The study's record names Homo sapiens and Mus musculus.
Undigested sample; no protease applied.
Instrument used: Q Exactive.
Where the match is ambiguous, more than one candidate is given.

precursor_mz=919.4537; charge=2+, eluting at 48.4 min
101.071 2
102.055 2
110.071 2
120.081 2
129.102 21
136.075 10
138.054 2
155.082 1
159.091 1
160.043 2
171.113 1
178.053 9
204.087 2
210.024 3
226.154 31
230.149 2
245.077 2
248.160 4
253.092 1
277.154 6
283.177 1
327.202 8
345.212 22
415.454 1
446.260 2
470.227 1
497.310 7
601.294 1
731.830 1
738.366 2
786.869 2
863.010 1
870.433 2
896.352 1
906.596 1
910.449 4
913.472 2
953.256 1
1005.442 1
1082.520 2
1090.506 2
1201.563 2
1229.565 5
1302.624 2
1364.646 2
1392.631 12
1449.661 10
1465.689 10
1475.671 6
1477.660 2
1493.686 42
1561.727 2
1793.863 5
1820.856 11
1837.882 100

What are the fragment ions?
mz,ion
248.16,y2
345.21,y3
446.26,y4
1302.62,y11
731.83,y12^2
1561.73,y13
277.15,b2
1082.52,b9
1229.57,b10
1392.63,b11
1493.69,b12
102.06,y1-18
230.15,y2-18
327.20,y3-18
1475.67,b12-18
786.87,b13-18^2
1364.65,a11
1465.69,a12
910.45,precursor-18^2
1837.88,precursor
120.08,imm(F)
136.08,imm(Y)

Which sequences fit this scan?
1) YLVC[Carbamidomethyl]GERGFFYTPKT (prob. 0.99)